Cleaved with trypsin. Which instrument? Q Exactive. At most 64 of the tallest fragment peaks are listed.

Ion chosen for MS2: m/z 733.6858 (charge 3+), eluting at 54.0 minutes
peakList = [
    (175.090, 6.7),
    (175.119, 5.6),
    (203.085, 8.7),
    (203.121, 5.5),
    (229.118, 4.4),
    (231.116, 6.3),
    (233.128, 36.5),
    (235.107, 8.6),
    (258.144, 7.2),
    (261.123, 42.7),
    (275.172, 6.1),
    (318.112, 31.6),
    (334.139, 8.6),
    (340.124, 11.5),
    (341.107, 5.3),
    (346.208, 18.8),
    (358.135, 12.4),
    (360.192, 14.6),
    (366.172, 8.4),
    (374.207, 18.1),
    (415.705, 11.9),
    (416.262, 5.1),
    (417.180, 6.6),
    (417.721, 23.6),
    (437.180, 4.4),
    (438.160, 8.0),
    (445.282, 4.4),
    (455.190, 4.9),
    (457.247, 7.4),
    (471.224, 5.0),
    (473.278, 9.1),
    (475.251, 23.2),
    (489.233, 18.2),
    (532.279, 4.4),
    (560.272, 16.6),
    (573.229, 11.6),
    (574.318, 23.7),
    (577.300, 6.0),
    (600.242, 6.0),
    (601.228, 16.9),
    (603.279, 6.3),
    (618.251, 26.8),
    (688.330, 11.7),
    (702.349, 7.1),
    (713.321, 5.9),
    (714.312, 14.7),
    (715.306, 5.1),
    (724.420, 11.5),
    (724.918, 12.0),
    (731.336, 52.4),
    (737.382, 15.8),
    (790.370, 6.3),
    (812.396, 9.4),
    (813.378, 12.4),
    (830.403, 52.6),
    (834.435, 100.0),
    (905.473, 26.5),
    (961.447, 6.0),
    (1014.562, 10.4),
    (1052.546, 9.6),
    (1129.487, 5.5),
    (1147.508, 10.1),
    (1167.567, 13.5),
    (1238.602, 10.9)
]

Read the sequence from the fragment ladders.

The precursor ion at m/z 733.6858 carries charge 3+, so its neutral mass is 2198.036 Da.

The y series is read from the C-terminus and starts from water plus a proton (19.018):
y2 275.172: +256.154 = a gap that may be K + Q (this step gives no order)
y3 346.208: +71.036 = A
y4 475.251: +129.043 = E
y5 574.318: +99.067 = V
y6 737.382: +163.064 = Y
y7 834.435: +97.053 = P
y8 905.473: +71.038 = A
y9 1052.546: +147.073 = F
y10 1167.567: +115.021 = D
y11 1238.602: +71.035 = A
Remainder from the last y ion to MH+: 960.44 = a gap (residues unknown)

From a start of one proton (1.007), the b ions read from the N-terminal end:
b(n) 358.135: +357.128 = a gap (residues unknown)
b(n) 455.190: +97.055 = P
b(n) 618.251: +163.061 = Y
b(n) 731.336: +113.085 = L/I
b(n) 830.403: +99.067 = V
b(n) 961.447: +131.044 = M
b(n) 1147.508: +186.061 = a gap that may be W, or A + D, or E + G (this step gives no order)

Together the steps give <357.128>PYLVMADFAPYVEA<256.154>, with each open stretch written as its mass. L is written for L/I.

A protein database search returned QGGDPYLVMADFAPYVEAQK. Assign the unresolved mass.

QGGD weighs 357.128, for the gap of 357.128.
QK weighs 256.154, for the gap of 256.154.
Its calculated mass is 2198.035 Da, and the precursor gives 2198.036.

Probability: 0.99
Assigned peaks:
834.435 → y7
830.403 → b8
731.336 → b7
261.123 → internal-PY
233.128 → internal-PY-CO
318.112 → internal-MAD
618.251 → b6
905.473 → y8
574.318 → y5
417.721 → y7++
475.251 → y4
346.208 → y3
489.233 → internal-DPYL
374.207 → internal-PYL
601.228 → b6-NH3
560.272 → internal-PYVEA
737.382 → y6
714.312 → b7-NH3
360.192 → y6-H2O++
1167.567 → y10
358.135 → b4
813.378 → b8-NH3
688.330 → internal-PYVEAQ
340.124 → b4-H2O
1238.602 → y11
1147.508 → b11
1052.546 → y9
812.396 → b8-H2O
473.278 → internal-PYLV
203.085 → internal-MA
334.139 → internal-ADF
438.160 → b5-NH3
258.144 → y2-NH3
175.090 → internal-MA-CO
417.180 → internal-VMAD
231.116 → internal-VM
275.172 → y2
600.242 → b6-H2O
961.447 → b9
713.321 → b7-H2O
203.121 → internal-VM-CO
1129.487 → b11-H2O
341.107 → b4-NH3
455.190 → b5
229.118 → internal-VE
437.180 → b5-H2O